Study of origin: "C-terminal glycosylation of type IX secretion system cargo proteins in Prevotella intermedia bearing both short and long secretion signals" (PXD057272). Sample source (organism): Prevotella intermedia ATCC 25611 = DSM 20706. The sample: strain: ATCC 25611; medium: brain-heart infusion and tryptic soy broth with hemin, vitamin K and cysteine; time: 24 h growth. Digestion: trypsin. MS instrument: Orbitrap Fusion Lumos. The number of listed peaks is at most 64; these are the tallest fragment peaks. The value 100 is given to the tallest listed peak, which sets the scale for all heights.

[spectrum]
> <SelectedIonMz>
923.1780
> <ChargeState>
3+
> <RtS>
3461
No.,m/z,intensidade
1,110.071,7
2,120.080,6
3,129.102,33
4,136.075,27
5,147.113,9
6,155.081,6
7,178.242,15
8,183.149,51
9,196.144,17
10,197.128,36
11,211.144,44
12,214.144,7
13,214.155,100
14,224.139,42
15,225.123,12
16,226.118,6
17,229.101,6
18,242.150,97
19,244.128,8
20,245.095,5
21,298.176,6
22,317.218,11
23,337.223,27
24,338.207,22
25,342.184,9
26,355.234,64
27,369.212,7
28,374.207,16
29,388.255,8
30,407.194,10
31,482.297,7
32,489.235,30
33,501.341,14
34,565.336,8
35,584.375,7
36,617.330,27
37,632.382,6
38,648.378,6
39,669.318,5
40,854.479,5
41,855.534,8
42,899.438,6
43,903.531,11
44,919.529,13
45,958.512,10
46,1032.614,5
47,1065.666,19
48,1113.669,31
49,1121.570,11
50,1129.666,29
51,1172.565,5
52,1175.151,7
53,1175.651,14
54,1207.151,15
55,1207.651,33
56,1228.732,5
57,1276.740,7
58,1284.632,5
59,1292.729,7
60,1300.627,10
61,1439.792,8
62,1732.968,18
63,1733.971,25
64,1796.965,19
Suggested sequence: QLIPIYDKPMIYYPISALM[+15.9949]LAGIK
ID confidence: possible, 50%
Close rivals: QLIPIYDKPMIYYPISALM[+15.9949]IAGIK (possible, 50%)
The I/L forms fit the peaks equally well.
Ion assignments for the leading candidate: y1 = 147.113; y3 = 317.218; y4 = 388.255; y5 = 501.341; y6 = 648.378; y9 = 919.529; y10 = 1032.614; y11 = 1129.666; y11^2+ = 565.336; y12 = 1292.729; y16 = 1796.965; y21^2+ = 1207.151; b2 = 242.150; b3 = 355.234; y1-H2O = 129.102; y6-CH4SO = 584.375; y9-CH4SO = 855.534; y11-CH4SO = 1065.666; y12-CH4SO = 1228.732; y16-CH4SO = 1732.968; y21-CH4SO^2+ = 1175.151; b2-H2O = 224.139; b2-NH3 = 225.123; b3-H2O = 337.223; b3-NH3 = 338.207; a2 = 214.155; internal IP-CO = 183.149; internal IP = 211.144; internal PM = 229.101; internal DK = 244.128; internal PIS = 298.176; internal PMI = 342.184; internal PISA = 369.212; internal PIY = 374.207; internal YDK = 407.194; internal PISAL = 482.297; internal PIYD = 489.235; internal PIYDK = 617.330; Y immonium = 136.075; y21-CH4SO^2+ isotope = 1175.651; y21^2+ isotope = 1207.651; y16-CH4SO isotope = 1733.971